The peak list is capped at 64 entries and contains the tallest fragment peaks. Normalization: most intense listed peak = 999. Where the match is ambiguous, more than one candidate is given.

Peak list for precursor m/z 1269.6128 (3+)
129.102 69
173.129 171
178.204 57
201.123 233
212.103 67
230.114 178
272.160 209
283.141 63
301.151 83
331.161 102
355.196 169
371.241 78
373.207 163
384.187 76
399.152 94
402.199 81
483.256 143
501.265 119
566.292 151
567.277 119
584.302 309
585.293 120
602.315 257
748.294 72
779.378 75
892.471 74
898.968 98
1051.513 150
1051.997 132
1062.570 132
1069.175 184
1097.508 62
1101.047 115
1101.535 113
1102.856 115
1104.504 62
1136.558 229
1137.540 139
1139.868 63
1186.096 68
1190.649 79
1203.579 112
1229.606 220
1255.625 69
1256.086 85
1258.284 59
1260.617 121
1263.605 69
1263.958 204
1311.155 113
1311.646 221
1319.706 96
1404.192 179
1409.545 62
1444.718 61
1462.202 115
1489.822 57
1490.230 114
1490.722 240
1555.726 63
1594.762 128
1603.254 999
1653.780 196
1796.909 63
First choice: SLATQTPEGDWYSVAVCSDGSYGIEKGLIC[Propionamide]SFPVR [leaning]
Measured neutral mass: 3805.817 Da
Interpreted peaks: 173.129 [a_2]; 201.123 [b_2]; 212.103 [TQ-H2O internal]; 230.114 [TQ internal]; 272.160 [b_3]; 283.141 [ATQ-H2O internal]; 301.151 [ATQ internal]; 331.161 [TQT internal]; 355.196 [b_4-H2O]; 371.241 [y_3]; 373.207 [b_4]; 399.152 [PEGD internal]; 402.199 [ATQT internal]; 483.256 [b_5-H2O]; 501.265 [b_5]; 584.302 [b_6-H2O]; 585.293 [b_6-NH3]; 602.315 [b_6]; 748.294 [PEGDWY internal]; 779.378 [y_6]; 892.471 [y_7]; 898.968 [y_16^2]; 1051.513 [y_19^2]; 1062.570 [y_9]; 1101.047 [y_20^2]; 1136.558 [y_21^2]; 1186.096 [y_22^2]; 1190.649 [y_10]; 1229.606 [y_23^2]; 1263.605 [p-H2O^3]; 1311.155 [y_24^2]; 1311.646 [y_24^2 iso1]; 1319.706 [y_11]; 1404.192 [y_25^2]; 1489.822 [y_13]; 1490.230 [y_27^2]; 1490.722 [y_27^2 iso1]; 1594.762 [y_29-NH3^2]; 1603.254 [y_29^2]; 1653.780 [y_30^2]; 1796.909 [y_16]

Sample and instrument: Sample organism: Akkermansia muciniphila ATCC BAA-835. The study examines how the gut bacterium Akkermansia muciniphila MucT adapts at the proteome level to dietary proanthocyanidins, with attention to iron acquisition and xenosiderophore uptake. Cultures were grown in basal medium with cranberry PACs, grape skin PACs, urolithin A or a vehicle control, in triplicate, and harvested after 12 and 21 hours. The sample: strain: MucT (ATCC BAA-835); material: cells; medium: basal medium; treatment: vehicle control; time: 12 h. Proteins were digested with trypsin. MS instrument: Orbitrap Exploris 480 | fragmentation: HCD.